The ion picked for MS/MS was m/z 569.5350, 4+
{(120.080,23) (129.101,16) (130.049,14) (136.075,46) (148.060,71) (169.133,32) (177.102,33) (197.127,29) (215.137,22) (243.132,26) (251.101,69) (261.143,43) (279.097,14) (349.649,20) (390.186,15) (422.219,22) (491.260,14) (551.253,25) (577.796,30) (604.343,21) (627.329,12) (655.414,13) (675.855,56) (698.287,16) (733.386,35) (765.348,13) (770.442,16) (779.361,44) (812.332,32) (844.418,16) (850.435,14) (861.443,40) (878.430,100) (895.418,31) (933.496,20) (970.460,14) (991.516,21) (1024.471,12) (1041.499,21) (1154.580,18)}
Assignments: b7^2 at 349.649, b6 at 551.253, y10^2 at 577.796, y11^2 at 627.329, y12^2 at 675.855, b7 at 698.287, b8 at 812.332, y8 at 970.460, y9-NH3 at 1024.471, y9 at 1041.499, y10 at 1154.580
Putative peptide: HGGLGEM[Oxidation]NIPVLADTNHQISR (90%)
Modifications: oxidation on M7 | Elemental formula: C95H155N31O32S | Error: -2.9 ppm | Matched intensity: 23% | Bond coverage: 8 of 20 | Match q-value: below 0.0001 | Neutral mass: 2274.111 Da | Residues whose order the peaks leave open: H1-E6, D14-R21

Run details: Species: Caenorhabditis elegans. Experimental condition: material: embryos; treatment: heat stress (26 °C); extract: GFP-Trap immunoprecipitation. The proteins were cleaved with trypsin. Spectra from Orbitrap Exploris 480, fragmentation method HCD.